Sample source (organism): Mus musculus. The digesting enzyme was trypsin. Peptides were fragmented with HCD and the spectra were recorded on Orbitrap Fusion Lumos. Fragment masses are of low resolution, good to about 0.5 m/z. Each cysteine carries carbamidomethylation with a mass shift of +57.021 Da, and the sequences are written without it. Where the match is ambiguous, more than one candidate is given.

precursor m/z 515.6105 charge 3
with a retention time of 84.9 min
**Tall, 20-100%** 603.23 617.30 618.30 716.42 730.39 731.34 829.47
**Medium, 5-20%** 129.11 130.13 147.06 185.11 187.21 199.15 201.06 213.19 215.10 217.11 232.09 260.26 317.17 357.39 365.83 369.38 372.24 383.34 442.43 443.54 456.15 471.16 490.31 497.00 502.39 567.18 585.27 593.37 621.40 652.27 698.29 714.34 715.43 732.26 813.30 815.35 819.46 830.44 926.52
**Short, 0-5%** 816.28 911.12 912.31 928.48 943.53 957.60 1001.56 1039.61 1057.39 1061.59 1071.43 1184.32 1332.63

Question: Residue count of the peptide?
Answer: 15 residues long.

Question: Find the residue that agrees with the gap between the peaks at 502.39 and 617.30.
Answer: The separation is 114.91, consistent with aspartate (D) at residue mass 115.03.

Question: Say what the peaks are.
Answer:
- y1 +K, 147.06
- y2 +L, 260.26
- y3 +G, 317.17
- y5 +NA, 502.39
- y6 +D, 617.30
- y7 +L, 730.39
- y7²⁺, 365.83
- y8 +V, 829.47
- b3 +SGS, 232.09
- b6 +LEE, 603.23
- b7 +L, 716.42
- b8 +V, 815.35
- b9 +L, 928.48
- y1-H2O, 129.11
- b5-H2O, 456.15
- b6-H2O, 585.27
- b7-H2O, 698.29
- y6 13C, 618.30
- y7 13C, 731.34
- b8 13C, 816.28
- y8 13C, 830.44

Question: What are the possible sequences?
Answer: SGSLEELVLDNAGLK
Assignment confidence: 99%

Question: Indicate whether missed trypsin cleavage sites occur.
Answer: No missed sites.